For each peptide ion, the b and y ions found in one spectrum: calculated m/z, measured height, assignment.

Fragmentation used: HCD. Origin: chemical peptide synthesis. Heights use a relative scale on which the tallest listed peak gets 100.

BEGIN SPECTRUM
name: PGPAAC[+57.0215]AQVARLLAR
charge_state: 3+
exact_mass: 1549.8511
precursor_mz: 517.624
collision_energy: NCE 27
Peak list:
727.406; 100 "y14^2"
698.896; 59 "y13^2"
614.851; 37 "y11^2"
650.369; 26 "y12^2"
579.332; 20 "y10^2"
155.081; 16 "b2"
323.171; 6 "b4"
499.317; 5 "y9^2"
394.208; 4 "b5"
252.134; 2 "b3"
175.119; 2 "y1"
463.798; 2 "y8^2"
554.239; 1 "b6"
472.324; 1 "y4"
688.877; 1 "b14^2"
540.274; 1 "b11^2"
753.335; 1 "b8"
350.235; 1 "y6^2"
END SPECTRUM

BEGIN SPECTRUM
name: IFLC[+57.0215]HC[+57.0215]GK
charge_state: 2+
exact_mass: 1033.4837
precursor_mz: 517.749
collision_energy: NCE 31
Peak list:
774.339; 100 "y6"
661.254; 58 "y5"
461.207; 56 "y7^2"
921.407; 45 "y7"
261.160; 41 "b2"
501.224; 33 "y4"
364.165; 25 "y3"
387.673; 23 "y6^2"
331.131; 5 "y5^2"
147.113; 4 "y1"
204.134; 3 "y2"
374.244; 2 "b3"
END SPECTRUM

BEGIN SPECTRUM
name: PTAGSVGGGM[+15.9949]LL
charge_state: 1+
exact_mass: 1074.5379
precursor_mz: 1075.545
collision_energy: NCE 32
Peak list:
414.198; 100 "b5"
327.166; 85 "b4"
513.267; 58 "b6"
563.286; 52 "y6"
662.354; 42 "y7"
831.367; 41 "b10"
199.108; 37 "b2"
270.145; 34 "b3"
684.331; 27 "b9"
944.451; 26 "b11"
392.221; 19 "y3"
570.288; 17 "b7"
245.186; 15 "y2"
806.408; 13 "y9"
627.310; 12 "b8"
449.243; 12 "y4"
877.445; 11 "y10"
506.264; 8 "y5"
978.492; 4 "y11"
END SPECTRUM

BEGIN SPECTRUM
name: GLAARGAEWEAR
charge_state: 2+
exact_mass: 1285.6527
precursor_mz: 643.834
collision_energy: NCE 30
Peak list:
246.156; 100 "y2"
1041.511; 84 "b10"
726.389; 34 "b8"
818.379; 33 "y7"
175.119; 26 "y1"
561.278; 24 "y4"
242.150; 15 "b3"
1112.548; 14 "b11"
171.113; 12 "b2"
912.469; 12 "b9"
469.288; 11 "b5"
761.358; 3 "y6"
690.321; 3 "y5"
615.323; 2 "y11^2"
END SPECTRUM

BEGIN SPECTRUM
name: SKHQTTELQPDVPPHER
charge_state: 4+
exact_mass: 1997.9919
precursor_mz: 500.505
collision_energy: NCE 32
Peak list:
635.326; 100 "y5"
318.167; 56 "y5^2"
538.273; 50 "y4"
473.741; 26 "y8^2"
527.270; 25 "b9^2"
463.241; 20 "b8^2"
175.119; 16 "y1"
316.163; 15 "y8^3"
734.394; 14 "y6"
441.220; 12 "y3"
849.421; 12 "y7"
812.390; 10 "b7"
406.698; 10 "b7^2"
633.310; 9 "b11^2"
925.474; 9 "b8"
946.474; 8 "y8"
269.640; 5 "y4^2"
683.347; 4 "b6"
216.134; 4 "b2"
582.299; 4 "b5"
473.241; 4 "y12^3"
594.312; 3 "y10^2"
1053.532; 3 "b9"
682.844; 3 "b12^2"
221.114; 3 "y3^2"
304.162; 3 "y2"
309.163; 2 "b8^3"
367.701; 2 "y6^2"
END SPECTRUM